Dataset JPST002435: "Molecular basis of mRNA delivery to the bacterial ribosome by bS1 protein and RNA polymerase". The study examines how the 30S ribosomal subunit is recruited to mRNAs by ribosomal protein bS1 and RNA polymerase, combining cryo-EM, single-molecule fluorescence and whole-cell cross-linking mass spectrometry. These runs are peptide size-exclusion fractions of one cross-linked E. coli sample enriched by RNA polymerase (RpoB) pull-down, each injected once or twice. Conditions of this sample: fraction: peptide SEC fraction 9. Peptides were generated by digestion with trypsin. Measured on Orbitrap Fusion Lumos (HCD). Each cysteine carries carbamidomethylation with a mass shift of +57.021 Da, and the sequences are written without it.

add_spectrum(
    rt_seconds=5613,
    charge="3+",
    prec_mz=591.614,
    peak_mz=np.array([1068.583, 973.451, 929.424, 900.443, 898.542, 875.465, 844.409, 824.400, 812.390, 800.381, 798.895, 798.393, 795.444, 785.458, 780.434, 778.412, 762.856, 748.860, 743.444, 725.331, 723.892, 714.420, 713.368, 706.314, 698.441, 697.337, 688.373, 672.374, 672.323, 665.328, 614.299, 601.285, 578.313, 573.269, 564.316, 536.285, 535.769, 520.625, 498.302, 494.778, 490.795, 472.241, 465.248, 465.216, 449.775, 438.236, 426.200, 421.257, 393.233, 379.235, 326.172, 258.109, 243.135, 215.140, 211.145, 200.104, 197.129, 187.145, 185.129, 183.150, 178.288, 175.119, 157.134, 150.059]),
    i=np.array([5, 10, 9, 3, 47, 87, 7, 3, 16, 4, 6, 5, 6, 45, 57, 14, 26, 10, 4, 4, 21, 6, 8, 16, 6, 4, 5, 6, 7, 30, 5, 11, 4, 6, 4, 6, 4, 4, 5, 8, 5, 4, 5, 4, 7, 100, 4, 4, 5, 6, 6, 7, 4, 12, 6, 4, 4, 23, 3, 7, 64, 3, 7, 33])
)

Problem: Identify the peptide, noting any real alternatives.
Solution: ITEQEAQEMVDHLVM - 99%

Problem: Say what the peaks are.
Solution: 150.059 = y1+ | 187.145 = a2+ | 197.129 = b2-H2O+ | 215.140 = b2+ | 326.172 = b3-H2O+ | 465.248 = int VDHL | 472.241 = b4+ | 601.285 = b5+ | 614.299 = y5+ | 672.323 = b6+ | 706.314 = b12++ | 713.368 = y6+ | 762.856 = b13++ | 800.381 = b7+ | 812.390 = b14++ | 844.409 = y7+ | 929.424 = b8+ | 973.451 = y8+

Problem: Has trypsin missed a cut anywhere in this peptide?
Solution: No missed cleavages.

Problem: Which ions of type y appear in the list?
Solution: y1, y5, y6, y7 and y8.